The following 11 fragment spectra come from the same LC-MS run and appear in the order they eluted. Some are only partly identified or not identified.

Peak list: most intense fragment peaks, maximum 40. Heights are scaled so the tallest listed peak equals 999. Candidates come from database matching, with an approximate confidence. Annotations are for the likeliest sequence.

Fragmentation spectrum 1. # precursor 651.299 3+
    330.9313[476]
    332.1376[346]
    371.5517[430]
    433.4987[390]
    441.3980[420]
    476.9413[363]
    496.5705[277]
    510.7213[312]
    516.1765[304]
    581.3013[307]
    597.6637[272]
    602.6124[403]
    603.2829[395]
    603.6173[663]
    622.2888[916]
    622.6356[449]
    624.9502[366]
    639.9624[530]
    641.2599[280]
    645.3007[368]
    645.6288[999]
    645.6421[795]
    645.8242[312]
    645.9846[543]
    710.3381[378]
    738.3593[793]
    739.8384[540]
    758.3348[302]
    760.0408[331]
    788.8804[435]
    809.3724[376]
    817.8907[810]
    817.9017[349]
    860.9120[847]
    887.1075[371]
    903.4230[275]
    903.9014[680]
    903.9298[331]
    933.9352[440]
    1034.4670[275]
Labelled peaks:
- y9++, 581.3013
- y12++ +GEQ, 738.3593
- y13++ +T, 788.8804
- y15++ +SG, 860.9120
- b14++, 710.3381
- b17++ +EEK, 903.4230
- p-H2O+++, 645.3007
- p-NH3+++, 645.6288
- b17++ isotope, 903.9298
First choice: SGSSGTGEQKEDQKEEKQ
Conf.: very likely

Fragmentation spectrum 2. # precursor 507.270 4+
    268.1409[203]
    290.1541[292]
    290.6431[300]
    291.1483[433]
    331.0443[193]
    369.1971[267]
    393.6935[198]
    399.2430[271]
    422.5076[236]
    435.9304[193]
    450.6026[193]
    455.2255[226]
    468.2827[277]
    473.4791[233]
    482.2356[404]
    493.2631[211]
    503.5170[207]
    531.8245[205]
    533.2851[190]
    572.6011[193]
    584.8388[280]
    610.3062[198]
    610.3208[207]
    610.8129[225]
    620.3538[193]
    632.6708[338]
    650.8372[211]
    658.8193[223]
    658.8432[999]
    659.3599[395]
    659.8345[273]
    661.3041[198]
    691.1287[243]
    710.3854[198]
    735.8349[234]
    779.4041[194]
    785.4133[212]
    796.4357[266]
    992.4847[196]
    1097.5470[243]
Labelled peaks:
- y5, 661.3041
- y10++, 610.3062
- y11++ +P, 658.8432
- b6, 710.3854
- b4-H2O, 482.2356
- b5-NH3++, 290.6431
- y10++ isotope, 610.8129
First choice: QEKNPLPSKETIEQEKQ
Conf.: toss-up

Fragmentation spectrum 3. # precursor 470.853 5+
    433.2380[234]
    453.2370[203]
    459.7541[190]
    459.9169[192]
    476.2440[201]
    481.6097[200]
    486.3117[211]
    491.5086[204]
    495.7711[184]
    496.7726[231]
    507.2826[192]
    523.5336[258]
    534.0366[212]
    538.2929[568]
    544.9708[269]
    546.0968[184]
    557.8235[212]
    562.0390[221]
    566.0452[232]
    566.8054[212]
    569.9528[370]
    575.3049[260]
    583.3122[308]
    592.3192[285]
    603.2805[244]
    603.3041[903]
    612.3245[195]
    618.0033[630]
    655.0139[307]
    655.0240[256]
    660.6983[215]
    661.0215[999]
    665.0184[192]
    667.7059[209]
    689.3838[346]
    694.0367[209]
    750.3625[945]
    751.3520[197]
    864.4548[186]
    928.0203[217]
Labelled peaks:
- y4, 603.3041
- y9++, 583.3122
- y14+++, 575.3049
- y15+++ +K, 618.0033
First choice: AEAVQKSRTVDSKSLFHYRQ
Conf.: very likely

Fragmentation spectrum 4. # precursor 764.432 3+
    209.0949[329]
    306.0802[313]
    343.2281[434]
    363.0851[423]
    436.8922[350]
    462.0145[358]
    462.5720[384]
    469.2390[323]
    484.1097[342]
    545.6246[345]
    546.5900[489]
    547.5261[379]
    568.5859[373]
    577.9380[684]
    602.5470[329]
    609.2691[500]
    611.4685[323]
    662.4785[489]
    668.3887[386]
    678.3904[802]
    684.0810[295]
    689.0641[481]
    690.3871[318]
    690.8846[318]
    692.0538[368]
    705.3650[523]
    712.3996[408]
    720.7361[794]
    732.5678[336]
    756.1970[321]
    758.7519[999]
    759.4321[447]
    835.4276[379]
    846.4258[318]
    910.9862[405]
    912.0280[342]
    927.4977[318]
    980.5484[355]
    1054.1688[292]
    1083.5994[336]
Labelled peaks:
- y4, 469.2390
- b3 +KTL, 343.2281
- b16++, 912.0280
- b17++ +H, 980.5484
- p-NH3+++, 758.7519
First choice: KTLPQKIQELKGSQDKHAEL
Conf.: toss-up

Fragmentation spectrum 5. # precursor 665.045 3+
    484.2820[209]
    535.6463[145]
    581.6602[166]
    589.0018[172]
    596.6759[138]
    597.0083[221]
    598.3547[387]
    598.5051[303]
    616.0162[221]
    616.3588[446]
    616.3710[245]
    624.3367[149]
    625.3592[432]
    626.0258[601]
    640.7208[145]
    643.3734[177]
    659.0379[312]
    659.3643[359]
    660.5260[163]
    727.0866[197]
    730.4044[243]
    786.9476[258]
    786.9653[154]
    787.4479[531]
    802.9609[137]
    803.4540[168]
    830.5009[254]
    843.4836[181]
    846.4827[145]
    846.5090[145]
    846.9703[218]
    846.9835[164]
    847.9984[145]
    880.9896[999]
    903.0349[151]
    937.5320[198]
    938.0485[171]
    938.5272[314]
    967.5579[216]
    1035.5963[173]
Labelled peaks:
- y8, 830.5009
- y9 +H, 967.5579
- y9++, 484.2820
- y15++, 802.9609
- y16++ +S, 846.4827
- b17++, 880.9896
- b18++ +L, 937.5320
- y12-H2O++, 625.3592
- p-H2O+++, 659.0379
- p-NH3+++, 659.3643
- y16++ isotope, 846.9835
First choice: STISSHLATKHLKEGGLLT
Conf.: very likely

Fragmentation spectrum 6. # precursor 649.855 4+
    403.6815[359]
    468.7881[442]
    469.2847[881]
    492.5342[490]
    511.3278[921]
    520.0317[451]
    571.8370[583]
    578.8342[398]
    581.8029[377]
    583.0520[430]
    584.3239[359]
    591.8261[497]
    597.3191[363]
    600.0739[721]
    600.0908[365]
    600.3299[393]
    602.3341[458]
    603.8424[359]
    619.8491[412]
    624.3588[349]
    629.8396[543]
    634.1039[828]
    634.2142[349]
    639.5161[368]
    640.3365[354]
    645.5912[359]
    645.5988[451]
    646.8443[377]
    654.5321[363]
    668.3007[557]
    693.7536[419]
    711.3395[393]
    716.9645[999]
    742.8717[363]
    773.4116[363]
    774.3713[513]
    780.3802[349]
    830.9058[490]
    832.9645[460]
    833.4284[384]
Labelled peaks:
- y12++, 668.3007
- y14++ +VL, 774.3713
- y15++ +I, 830.9058
- b9++, 468.7881
- p-NH3++++, 645.5912
First choice: LSVKAKTAHIVLEDGTKM(ox)KGYSFG
Conf.: toss-up

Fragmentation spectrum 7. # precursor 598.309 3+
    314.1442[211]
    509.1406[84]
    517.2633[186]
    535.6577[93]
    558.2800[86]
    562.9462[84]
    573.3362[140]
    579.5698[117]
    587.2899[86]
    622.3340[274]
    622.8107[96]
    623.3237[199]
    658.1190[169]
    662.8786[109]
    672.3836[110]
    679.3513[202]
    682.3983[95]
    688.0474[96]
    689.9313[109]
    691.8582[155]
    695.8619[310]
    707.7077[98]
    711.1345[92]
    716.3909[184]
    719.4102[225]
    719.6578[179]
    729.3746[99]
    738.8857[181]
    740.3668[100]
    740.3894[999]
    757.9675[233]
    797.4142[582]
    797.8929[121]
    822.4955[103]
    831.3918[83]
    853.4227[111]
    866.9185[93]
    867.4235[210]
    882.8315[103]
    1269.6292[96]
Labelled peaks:
- y11, 1269.6292
- y12++ +L, 691.8582
- y13++ +P, 740.3894
- y14++ +N, 797.4142
- b3 +AQN, 314.1442
- int(PHQLF), 623.3237
First choice: AQNPLSQADRPHQLFA
Conf.: very likely

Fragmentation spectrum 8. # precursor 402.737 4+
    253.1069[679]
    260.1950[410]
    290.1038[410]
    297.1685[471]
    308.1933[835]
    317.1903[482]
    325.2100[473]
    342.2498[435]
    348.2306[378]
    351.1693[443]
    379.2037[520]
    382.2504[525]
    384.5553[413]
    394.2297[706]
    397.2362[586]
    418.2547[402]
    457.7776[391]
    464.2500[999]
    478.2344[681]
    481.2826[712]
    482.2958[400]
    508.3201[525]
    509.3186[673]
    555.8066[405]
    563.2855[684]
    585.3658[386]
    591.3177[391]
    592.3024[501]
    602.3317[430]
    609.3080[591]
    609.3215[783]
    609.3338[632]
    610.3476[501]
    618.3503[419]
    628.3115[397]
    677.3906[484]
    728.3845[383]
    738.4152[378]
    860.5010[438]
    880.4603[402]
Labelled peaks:
- y2 +KL, 260.1950
- y5 +DYA, 609.3215
- y8++ +ILK, 482.2958
- y9++ +M(ox), 555.8066
- y5-H2O, 591.3177
- y5-NH3, 592.3024
- b4-NH3, 481.2826
- b5-NH3, 628.3115
- a3, 342.2498
First choice: QKLQM(ox)ILKDYAKL
Conf.: very likely

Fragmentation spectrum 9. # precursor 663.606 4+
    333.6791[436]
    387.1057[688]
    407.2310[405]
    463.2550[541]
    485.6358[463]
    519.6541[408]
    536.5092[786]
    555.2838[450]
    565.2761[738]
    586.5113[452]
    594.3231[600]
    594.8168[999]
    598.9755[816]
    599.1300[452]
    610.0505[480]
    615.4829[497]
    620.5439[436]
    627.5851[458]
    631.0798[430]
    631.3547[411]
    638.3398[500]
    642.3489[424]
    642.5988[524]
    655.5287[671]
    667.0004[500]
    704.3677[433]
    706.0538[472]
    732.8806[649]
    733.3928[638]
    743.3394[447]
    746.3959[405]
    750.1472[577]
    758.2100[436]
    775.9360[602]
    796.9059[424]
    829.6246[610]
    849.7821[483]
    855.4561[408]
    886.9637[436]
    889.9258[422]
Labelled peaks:
- y6++, 407.2310
- y9++ +PYN, 594.3231
- y21++++, 627.5851
- y22+++ +G, 855.4561
- b11++, 555.2838
- b14++ +LLE, 732.8806
First choice: SGAGEHLKTDLLLEPYNKYRFLS
Conf.: toss-up

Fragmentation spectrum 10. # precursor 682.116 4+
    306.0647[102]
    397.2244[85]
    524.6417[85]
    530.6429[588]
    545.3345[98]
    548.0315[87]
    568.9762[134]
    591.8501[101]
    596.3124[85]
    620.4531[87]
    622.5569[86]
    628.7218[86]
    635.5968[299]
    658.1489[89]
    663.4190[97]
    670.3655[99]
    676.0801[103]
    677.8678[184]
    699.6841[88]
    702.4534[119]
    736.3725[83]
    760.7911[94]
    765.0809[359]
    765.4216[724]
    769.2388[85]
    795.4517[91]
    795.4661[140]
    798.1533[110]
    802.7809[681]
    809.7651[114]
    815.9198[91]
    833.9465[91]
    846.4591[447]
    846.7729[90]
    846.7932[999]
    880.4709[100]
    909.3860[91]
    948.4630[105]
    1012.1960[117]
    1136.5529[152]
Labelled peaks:
- y6, 702.4534
- y13++, 795.4517
- y13+++, 530.6429
- y14+++ +D, 568.9762
- y19+++, 765.0809
- y20+++ +L, 802.7809
- y21+++ +M, 846.4591
- b7, 736.3725
- b10 +RED, 1136.5529
- p-NH3++++, 677.8678
- y19+++ isotope, 765.4216
- y21+++ isotope, 846.7932
First choice: STMLGVFREDPKTREEFLTLIRS
Conf.: very likely

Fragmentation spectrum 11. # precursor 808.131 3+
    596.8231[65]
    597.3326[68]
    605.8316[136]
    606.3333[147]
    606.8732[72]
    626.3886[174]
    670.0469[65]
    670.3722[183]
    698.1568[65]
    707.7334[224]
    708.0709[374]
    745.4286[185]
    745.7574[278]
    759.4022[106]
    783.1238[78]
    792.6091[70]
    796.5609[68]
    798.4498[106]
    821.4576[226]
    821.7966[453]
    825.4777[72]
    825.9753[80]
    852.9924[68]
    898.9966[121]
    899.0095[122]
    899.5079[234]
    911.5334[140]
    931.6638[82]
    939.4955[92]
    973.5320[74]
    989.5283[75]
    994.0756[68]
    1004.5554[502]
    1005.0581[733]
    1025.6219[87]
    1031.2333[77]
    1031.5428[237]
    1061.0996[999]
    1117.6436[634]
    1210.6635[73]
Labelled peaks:
- y7, 626.3886
- y12++, 606.8732
- b12, 1210.6635
- b12++, 605.8316
- b16++, 825.4777
- b17++ +F, 899.0095
- b20++ +PGG, 1004.5554
- b21++ +L, 1061.0996
- b22++ +L, 1117.6436
- b12-H2O++, 596.8231
- b12++ isotope, 606.3333
- b16++ isotope, 825.9753
- b17++ isotope, 899.5079
- b20++ isotope, 1005.0581
First choice: ARALNEGGLQSIPKLTFPGGLLIG
Conf.: very likely

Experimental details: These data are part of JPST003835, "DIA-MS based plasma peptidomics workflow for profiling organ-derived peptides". The sample material stems from Mus musculus. Experimental condition: material: liver; extract: endogenous peptide extract. Prep note: protease digestion skipped. Data were collected on timsTOF HT.